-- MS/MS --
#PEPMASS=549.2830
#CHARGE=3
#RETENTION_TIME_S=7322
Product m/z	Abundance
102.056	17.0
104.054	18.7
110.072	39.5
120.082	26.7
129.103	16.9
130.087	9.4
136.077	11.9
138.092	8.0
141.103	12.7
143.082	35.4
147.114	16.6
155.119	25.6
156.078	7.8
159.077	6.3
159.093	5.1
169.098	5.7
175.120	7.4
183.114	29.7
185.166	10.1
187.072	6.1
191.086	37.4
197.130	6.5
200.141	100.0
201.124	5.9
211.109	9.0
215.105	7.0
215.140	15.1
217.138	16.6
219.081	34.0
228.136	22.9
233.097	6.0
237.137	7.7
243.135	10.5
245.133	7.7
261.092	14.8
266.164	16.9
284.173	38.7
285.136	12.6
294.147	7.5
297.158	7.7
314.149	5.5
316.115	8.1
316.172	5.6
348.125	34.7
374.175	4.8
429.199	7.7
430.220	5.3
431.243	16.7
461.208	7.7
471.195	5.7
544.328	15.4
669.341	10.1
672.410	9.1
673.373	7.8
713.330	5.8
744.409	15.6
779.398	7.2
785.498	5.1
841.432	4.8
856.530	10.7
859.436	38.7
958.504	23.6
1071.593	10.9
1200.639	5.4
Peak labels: 147.114 is y1, 284.173 is y2, 431.243 is y3, 544.328 is y4, 673.373 is y5, 744.409 is y6, 859.436 is y7, 430.220 is y7^2+, 958.504 is y8, 1071.593 is y9, 1200.639 is y10, 228.136 is b2, 129.103 is y1-H2O, 130.087 is y1-NH3, 266.164 is y2-H2O, 841.432 is y7-H2O, 211.109 is b2-NH3, 297.158 is b3-H2O, 200.141 is a2, 159.077 is internal-DA-CO, 183.114 is internal-LS-H2O, 187.072 is internal-DA, 191.086 is internal-SM-CO, 201.124 is internal-LS, 215.105 is internal-VD, 215.140 is internal-EL-CO, 219.081 is internal-SM, 233.097 is internal-ME-CO, 243.135 is internal-EL, 261.092 is internal-ME, 285.136 is internal-FH, 316.115 is internal-DAE, 348.125 is internal-SME, 374.175 is internal-MEL, 429.199 is internal-DAEL, 461.208 is internal-LSME, 102.056 is Imm-E, 104.054 is Imm-M, 110.072 is Imm-H, 120.082 is Imm-F
Hits:
#1 NLSMELVDAELFHK, 0.99
Mods: none
Formula: C73H116N18O23S
Monoisotopic mass: 1644.8181 Da
Bonds covered: 11 of 13
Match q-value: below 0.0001
From protein: Assembly factor CBP4 (CBP4, Q59QC6)
Location: 95-108
Residues the ladder does not order: N1-L2, S3-M4

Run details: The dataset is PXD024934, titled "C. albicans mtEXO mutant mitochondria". The sample was sourced from Candida albicans. Conditions of this sample: material: isolated mitochondria; extract: FASP trypsin digest. Protein cleavage by trypsin. Acquired on LTQ Orbitrap Elite with HCD.